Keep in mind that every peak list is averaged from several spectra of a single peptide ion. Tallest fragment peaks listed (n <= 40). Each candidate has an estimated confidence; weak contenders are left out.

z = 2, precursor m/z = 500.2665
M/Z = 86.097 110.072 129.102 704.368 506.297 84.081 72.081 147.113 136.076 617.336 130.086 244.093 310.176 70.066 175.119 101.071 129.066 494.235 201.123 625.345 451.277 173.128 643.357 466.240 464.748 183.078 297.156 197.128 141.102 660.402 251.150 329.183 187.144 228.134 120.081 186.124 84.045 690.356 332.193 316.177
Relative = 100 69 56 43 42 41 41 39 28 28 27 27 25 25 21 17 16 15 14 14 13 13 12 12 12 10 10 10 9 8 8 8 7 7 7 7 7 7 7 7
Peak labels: 147.113 -> y1; 310.176 -> y2; 506.297 -> y4; 643.357 -> y5; 464.748 -> y8(2+); 129.066 -> b2; 244.093 -> b3; 494.235 -> b5; 690.356 -> b7; 129.102 -> y1-H2O; 130.086 -> y1-NH3; 101.071 -> a2; 466.240 -> a5; 197.128 -> internal PV; 251.150 -> internal IH; 70.066 -> imm. P; 72.081 -> imm. V; 84.081 -> imm. K-NH3; 86.097 -> imm. L/I; 110.072 -> imm. H; 136.076 -> imm. Y
Peptide matches:
* AGDIHPVYK - 99%
Calculated mass: 998.5185 Da | Cleavages seen: 7 of 8 | Protein match: 2',3'-cyclic-nucleotide 2'-phosphodiesterase/3'-nucleotidase (cpdB, P08331) | Position in protein: 94-102 | Organism: Escherichia coli

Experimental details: The sample under study is from Escherichia coli. Dissociation method: HCD.